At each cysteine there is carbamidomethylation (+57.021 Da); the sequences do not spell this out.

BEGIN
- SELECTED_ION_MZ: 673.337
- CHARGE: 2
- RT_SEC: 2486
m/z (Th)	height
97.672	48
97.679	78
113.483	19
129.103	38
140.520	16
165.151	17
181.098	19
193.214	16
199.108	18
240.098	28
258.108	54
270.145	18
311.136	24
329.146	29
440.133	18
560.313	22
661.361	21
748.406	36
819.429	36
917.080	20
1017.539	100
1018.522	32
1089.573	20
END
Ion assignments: 181.10: int. PT-H2O, 199.11: int. PT, 240.10: b(2)-H2O, 258.11: b(2), 270.15: int. APT, 311.14: b(3)-H2O, 329.15: b(3), 560.31: y(6), 661.36: y(7), 748.41: y(8), 819.43: y(9), 1017.54: y(11)
Hits:
1. QEAPTASTAAATAR (0.90)
Modifications: none
Elemental formula: C54H92N18O22
Calculated mass: 1344.6634 Da
Explained intensity: 56%
Backbone bonds with an ion: 6 of 13
Protein match: Uncharacterized protein (LtaPh_0304900, A0A640KCT2)
Neutral mass: 1344.659 Da
Order not fixed by the main ion series: Q1-E2, P4-T5, A9-R14

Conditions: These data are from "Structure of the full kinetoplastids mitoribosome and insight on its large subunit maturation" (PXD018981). Species listed for the study: Leishmania tarentolae and Trypanosoma cruzi cruzi. The proteins were cleaved with trypsin. Note that the data were acquired on Q Exactive with HCD fragmentation.